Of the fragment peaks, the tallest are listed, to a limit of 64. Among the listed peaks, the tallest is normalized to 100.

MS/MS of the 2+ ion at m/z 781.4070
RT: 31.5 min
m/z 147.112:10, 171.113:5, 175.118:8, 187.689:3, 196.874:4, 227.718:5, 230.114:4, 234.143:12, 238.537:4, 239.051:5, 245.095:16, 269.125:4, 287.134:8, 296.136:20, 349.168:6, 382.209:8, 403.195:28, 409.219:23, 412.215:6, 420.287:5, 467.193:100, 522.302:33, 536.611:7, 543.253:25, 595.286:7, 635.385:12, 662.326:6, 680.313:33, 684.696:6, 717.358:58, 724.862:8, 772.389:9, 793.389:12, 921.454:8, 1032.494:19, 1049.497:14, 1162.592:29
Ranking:
* LGTQLQQLHGHDSK	confident, 99%
Bond coverage: 11 of 13
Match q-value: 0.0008
Peak assignments: [(147.112, "y1+"), (234.143, "y2+"), (349.168, "y3+"), (543.253, "y5+"), (680.313, "y6+"), (793.389, "y7+"), (921.454, "y8+"), (1049.497, "y9+"), (1162.592, "y10+"), (724.862, "y13++"), (171.113, "b2+"), (1032.494, "y9-NH3+"), (382.209, "b4-H2O+"), (772.389, "parent-H2O++"), (269.125, "internal GTQ-H2O"), (287.134, "internal GTQ")]

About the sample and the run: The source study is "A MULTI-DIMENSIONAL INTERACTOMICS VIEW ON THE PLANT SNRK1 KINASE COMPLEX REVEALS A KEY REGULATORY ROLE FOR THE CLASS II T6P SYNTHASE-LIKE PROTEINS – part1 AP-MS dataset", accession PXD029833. organism=Arabidopsis thaliana. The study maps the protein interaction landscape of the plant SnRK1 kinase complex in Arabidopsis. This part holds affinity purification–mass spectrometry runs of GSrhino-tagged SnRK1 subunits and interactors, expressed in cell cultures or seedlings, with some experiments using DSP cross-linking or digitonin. Digested with trypsin.